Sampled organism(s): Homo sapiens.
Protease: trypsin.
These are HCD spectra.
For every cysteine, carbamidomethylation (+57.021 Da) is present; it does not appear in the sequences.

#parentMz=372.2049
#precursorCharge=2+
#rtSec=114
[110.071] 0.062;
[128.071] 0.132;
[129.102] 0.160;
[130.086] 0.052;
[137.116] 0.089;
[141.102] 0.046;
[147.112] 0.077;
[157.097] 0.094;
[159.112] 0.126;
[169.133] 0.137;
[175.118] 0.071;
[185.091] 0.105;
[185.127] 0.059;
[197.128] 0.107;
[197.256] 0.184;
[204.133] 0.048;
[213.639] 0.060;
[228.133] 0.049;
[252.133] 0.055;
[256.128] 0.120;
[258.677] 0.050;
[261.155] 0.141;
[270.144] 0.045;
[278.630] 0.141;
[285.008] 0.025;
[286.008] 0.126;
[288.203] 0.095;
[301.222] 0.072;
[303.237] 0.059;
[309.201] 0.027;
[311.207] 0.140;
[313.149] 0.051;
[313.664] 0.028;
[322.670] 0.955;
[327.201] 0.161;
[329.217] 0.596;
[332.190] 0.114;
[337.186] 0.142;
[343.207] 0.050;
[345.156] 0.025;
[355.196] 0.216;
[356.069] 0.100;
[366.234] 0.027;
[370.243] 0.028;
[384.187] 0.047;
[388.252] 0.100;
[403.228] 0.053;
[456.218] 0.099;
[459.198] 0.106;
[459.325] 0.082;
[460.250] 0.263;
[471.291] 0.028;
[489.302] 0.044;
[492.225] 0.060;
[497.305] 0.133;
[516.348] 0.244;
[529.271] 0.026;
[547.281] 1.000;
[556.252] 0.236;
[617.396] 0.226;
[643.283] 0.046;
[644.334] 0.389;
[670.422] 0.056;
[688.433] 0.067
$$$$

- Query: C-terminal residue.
  Lysine (K)

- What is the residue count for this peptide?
  Its length is 9 residues.

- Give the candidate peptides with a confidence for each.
  * VPSGAAGGK, probability 99%

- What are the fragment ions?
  [(129.102, "y1-H2O+"), (130.086, "y1-NH3+"), (147.112, "y1+"), (169.133, "a2+"), (197.128, "b2+"), (204.133, "y2+"), (261.155, "y3+"), (313.149, "internal PSGA"), (313.664, "y8-H2O++"), (322.670, "y8++"), (332.190, "y4+"), (384.187, "internal PSGAA"), (403.228, "y5+"), (460.250, "y6+"), (529.271, "y7-H2O+"), (547.281, "y7+"), (644.334, "y8+")]

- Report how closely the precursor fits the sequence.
  Theoretical m/z = 372.2060, thus error = -2.8 ppm.

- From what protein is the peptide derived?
  Protein scribble homolog (SCRIB, Q14160), residues 1283 to 1291.

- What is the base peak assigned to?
  Peak m/z 547.281 -> y7+: the last 7 residues (SGAAGGK), charge 1+.